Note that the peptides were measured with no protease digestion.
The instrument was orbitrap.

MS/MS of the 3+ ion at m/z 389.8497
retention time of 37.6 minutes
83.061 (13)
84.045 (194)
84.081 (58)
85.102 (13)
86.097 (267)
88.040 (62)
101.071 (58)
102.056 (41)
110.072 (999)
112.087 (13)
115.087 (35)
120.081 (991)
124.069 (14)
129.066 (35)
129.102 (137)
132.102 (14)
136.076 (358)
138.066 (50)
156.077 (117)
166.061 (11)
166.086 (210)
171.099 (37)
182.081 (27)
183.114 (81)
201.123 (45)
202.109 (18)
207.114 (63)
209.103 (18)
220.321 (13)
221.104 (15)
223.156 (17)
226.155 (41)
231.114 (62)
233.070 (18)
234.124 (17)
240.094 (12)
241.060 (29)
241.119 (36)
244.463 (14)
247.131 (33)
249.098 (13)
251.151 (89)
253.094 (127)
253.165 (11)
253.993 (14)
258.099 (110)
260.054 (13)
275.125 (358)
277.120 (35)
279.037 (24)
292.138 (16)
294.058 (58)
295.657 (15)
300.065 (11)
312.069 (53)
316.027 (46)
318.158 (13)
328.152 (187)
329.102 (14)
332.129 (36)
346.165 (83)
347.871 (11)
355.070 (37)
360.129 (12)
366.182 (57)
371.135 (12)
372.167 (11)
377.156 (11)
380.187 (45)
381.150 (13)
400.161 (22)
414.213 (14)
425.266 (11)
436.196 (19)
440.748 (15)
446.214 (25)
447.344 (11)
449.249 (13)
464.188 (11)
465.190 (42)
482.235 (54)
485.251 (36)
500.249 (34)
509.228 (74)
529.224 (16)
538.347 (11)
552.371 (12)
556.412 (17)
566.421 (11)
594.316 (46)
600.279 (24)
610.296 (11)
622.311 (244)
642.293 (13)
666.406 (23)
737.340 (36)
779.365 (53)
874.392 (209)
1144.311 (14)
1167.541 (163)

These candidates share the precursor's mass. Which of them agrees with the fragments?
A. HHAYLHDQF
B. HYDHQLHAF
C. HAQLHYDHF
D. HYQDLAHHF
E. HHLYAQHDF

A, that is, HHAYLHDQF. Per candidate, the matched b and y ions number 8 for A, 1 for B, 2 for C, 1 for D and 4 for E.

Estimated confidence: very strong, 99%
Marked peaks: 84.045 imm(Q-NH3); 86.097 imm(L/I); 88.040 imm(D); 101.071 imm(Q); 110.072 imm(H); 120.081 imm(F); 136.076 imm(Y); 138.066 b2^2; 166.086 y1; 209.103 int. HA; 223.156 int. LH-CO; 247.131 a2; 251.151 int. LH; 253.094 int. HD; 275.125 b2; 277.120 y2-NH3; 328.152 b3-H2O; 346.165 b3; 372.167 int. HAY; 380.187 b6^2; 381.150 int. HDQ; 414.213 int. YLH; 485.251 int. HAYL; 509.228 b4; 594.316 a5; 622.311 b5; 642.293 y5-NH3; 874.392 b7; 1167.541 parent